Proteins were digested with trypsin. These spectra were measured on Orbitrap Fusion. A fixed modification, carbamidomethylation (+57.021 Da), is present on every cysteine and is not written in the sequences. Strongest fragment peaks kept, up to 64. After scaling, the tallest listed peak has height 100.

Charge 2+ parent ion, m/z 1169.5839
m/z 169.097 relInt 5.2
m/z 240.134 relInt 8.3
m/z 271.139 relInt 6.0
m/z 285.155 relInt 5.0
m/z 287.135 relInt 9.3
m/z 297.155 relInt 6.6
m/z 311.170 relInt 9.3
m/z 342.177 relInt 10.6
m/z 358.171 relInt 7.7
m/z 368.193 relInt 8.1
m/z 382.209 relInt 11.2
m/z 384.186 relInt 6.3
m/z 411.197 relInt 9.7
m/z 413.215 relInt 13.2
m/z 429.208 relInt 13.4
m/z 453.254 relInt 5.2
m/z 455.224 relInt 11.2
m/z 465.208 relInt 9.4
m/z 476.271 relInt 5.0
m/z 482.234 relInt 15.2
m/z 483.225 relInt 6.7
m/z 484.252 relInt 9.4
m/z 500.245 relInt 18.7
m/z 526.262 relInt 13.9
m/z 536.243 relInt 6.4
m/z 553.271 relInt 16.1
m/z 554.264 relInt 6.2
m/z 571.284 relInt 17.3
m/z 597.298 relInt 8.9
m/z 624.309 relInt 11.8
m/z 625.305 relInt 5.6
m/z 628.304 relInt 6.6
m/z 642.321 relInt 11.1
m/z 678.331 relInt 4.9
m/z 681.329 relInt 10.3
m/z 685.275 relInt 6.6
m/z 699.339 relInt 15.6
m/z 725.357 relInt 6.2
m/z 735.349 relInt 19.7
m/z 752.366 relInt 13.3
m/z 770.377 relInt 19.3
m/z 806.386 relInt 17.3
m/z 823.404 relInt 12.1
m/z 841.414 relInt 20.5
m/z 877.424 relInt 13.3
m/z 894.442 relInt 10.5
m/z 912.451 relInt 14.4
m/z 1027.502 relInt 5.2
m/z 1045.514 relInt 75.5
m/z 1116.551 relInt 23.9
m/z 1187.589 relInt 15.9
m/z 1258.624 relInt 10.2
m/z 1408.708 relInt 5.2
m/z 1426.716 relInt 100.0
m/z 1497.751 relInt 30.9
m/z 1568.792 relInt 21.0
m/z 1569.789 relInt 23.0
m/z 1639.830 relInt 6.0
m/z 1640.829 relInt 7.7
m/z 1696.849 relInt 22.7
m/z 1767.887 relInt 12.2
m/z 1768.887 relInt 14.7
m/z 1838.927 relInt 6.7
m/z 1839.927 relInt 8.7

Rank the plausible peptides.
AATGQAAAGAAAPAAAAPAAAGSDDLTK 99%

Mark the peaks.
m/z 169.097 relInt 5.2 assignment int. AP
m/z 240.134 relInt 8.3 assignment int. AAP
m/z 271.139 relInt 6.0 assignment int. QAA
m/z 285.155 relInt 5.0 assignment int. AAAA
m/z 287.135 relInt 9.3 assignment int. TGQ
m/z 297.155 relInt 6.6 assignment ?
m/z 311.170 relInt 9.3 assignment int. AAAP
m/z 342.177 relInt 10.6 assignment int. QAAA
m/z 358.171 relInt 7.7 assignment int. ATGQ
m/z 368.193 relInt 8.1 assignment int. PAAAG
m/z 382.209 relInt 11.2 assignment int. PAAAA
m/z 384.186 relInt 6.3 assignment ?
m/z 411.197 relInt 9.7 assignment b5-H2O
m/z 413.215 relInt 13.2 assignment ?
m/z 429.208 relInt 13.4 assignment b5
m/z 453.254 relInt 5.2 assignment ?
m/z 455.224 relInt 11.2 assignment int. PAAAGS
m/z 465.208 relInt 9.4 assignment ?
m/z 476.271 relInt 5.0 assignment y4
m/z 482.234 relInt 15.2 assignment b6-H2O
m/z 483.225 relInt 6.7 assignment ?
m/z 484.252 relInt 9.4 assignment ?
m/z 500.245 relInt 18.7 assignment b6
m/z 526.262 relInt 13.9 assignment ?
m/z 536.243 relInt 6.4 assignment ?
m/z 553.271 relInt 16.1 assignment b7-H2O
m/z 554.264 relInt 6.2 assignment ?
m/z 571.284 relInt 17.3 assignment b7
m/z 597.298 relInt 8.9 assignment ?
m/z 624.309 relInt 11.8 assignment b8-H2O
m/z 625.305 relInt 5.6 assignment ?
m/z 628.304 relInt 6.6 assignment ?
m/z 642.321 relInt 11.1 assignment b8
m/z 678.331 relInt 4.9 assignment y6
m/z 681.329 relInt 10.3 assignment b9-H2O
m/z 685.275 relInt 6.6 assignment ?
m/z 699.339 relInt 15.6 assignment b9
m/z 725.357 relInt 6.2 assignment ?
m/z 735.349 relInt 19.7 assignment y7
m/z 752.366 relInt 13.3 assignment b10-H2O
m/z 770.377 relInt 19.3 assignment b10
m/z 806.386 relInt 17.3 assignment y8
m/z 823.404 relInt 12.1 assignment b11-H2O
m/z 841.414 relInt 20.5 assignment b11
m/z 877.424 relInt 13.3 assignment y9
m/z 894.442 relInt 10.5 assignment b12-H2O
m/z 912.451 relInt 14.4 assignment b12
m/z 1027.502 relInt 5.2 assignment y11-H2O
m/z 1045.514 relInt 75.5 assignment y11
m/z 1116.551 relInt 23.9 assignment y12
m/z 1187.589 relInt 15.9 assignment y13
m/z 1258.624 relInt 10.2 assignment y14
m/z 1408.708 relInt 5.2 assignment y16-H2O
m/z 1426.716 relInt 100.0 assignment y16
m/z 1497.751 relInt 30.9 assignment y17
m/z 1568.792 relInt 21.0 assignment y18
m/z 1569.789 relInt 23.0 assignment y18 iso1
m/z 1639.830 relInt 6.0 assignment y19
m/z 1640.829 relInt 7.7 assignment y19 iso1
m/z 1696.849 relInt 22.7 assignment y20
m/z 1767.887 relInt 12.2 assignment y21
m/z 1768.887 relInt 14.7 assignment y21 iso1
m/z 1838.927 relInt 6.7 assignment y22
m/z 1839.927 relInt 8.7 assignment y22 iso1

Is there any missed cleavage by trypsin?
Count: 0.

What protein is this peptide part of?
Large ribosomal subunit protein bL21 (rplU, Q5LRY0, Ruegeria pomeroyi), residues 113 to 140.

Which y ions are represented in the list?
y4, y6, y7, y8, y9, y11, y12, y13, y14, y16, y17, y18, y19, y20, y21 and y22.